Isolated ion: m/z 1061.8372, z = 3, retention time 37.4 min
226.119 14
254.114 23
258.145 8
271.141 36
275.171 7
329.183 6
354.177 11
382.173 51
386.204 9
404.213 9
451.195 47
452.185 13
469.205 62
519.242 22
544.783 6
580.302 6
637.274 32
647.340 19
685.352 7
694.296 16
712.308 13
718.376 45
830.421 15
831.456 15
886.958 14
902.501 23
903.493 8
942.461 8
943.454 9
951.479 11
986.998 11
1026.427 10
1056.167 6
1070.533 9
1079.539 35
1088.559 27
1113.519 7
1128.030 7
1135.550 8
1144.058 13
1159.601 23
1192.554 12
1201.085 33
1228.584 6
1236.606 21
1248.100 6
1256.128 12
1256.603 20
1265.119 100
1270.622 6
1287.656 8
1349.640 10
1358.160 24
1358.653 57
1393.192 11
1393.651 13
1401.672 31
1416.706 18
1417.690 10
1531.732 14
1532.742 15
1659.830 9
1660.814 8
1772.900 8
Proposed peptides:
* [Gln->pyro-Glu]-QAAQSWGANEGQAELKDEQAGEAIAKDEQK: 99%
Modifications: cyclisation to pyroglutamate on the N-terminus | Monoisotopic mass: 3182.4752 Da | Cleavages seen: 24 of 29 | Order not fixed by the main ion series: Q1-A3, G11-Q12, G21-E22, Q29-K30
Fragment matches: a3 (226.119); b3 (254.114); y2-NH3 (258.145); int. AAQ (271.141); y2 (275.171); a4 (354.177); b4 (382.173); y3-H2O (386.204); y3 (404.213); b5-H2O (451.195); b5-NH3 (452.185); b5 (469.205); y4 (519.242); y10^2 (544.783); y11^2 (580.302); b6-H2O (637.274); y5 (647.340); b7-H2O (694.296); b7 (712.308); y6 (718.376); y15^2 (830.421); y7 (831.456); y16^2 (886.958); y8 (902.501); y17-H2O^2 (942.461); y17^2 (951.479); y18^2 (986.998); b10 (1026.427); parent-NH3^3 (1056.167); y20^2 (1079.539); y10 (1088.559); y21-NH3^2 (1135.550); y21^2 (1144.058); y11 (1159.601); y22-NH3^2 (1192.554); y22^2 (1201.085); y23^2 (1236.606); y24-NH3^2 (1256.603); y24^2 (1265.119); y12-NH3 (1270.622); y12 (1287.656); y25-NH3^2 (1349.640); y25^2 (1358.160); y25^2 iso1 (1358.653); y26^2 (1401.672); y13 (1416.706); y14 (1531.732); y14 iso1 (1532.742); y15 (1659.830); y16 (1772.900)

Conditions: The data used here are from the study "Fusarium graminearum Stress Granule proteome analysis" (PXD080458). The sample was taken from Fusarium graminearum. Conditions of this sample: extract: stress granule-enriched fraction. The sample was digested using trypsin. Acquired on Q Exactive.